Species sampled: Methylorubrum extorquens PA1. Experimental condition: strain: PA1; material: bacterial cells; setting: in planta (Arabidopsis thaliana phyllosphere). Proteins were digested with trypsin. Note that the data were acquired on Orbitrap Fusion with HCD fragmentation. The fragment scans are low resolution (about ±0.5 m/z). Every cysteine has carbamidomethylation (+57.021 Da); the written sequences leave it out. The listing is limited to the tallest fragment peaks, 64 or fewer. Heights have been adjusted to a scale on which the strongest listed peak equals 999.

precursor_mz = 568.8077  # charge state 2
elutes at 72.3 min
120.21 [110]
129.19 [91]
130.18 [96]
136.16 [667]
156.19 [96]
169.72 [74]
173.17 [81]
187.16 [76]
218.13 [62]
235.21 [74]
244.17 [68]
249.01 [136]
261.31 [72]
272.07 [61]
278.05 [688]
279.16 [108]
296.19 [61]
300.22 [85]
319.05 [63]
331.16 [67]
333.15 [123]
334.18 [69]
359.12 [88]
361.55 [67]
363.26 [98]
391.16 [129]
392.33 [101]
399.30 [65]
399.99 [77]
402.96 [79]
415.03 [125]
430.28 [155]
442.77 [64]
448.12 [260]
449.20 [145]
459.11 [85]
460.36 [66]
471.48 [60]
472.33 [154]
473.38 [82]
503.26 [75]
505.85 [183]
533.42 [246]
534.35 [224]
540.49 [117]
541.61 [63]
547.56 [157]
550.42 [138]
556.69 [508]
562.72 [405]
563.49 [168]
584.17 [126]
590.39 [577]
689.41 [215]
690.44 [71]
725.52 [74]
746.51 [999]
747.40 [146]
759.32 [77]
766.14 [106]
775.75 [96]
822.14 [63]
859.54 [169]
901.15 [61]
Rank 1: [+43.0058]-AYIGVGSLGTR
Estimated confidence: probable
Close rivals: none close
Theoretical neutral mass: 1135.5986 Da
Bonds covered: 6 of 10
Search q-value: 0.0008
Peaks accounted for: y3 333.15; y5 533.42; y6 590.39; y7 689.41; y8 746.51; y9 859.54; b2 278.05; b3 391.16; b4 448.12; a3 363.26; b4-H2O or y9²⁺ 430.28; Imm-Y 136.16; y7 iso1 690.44; y8 iso1 747.40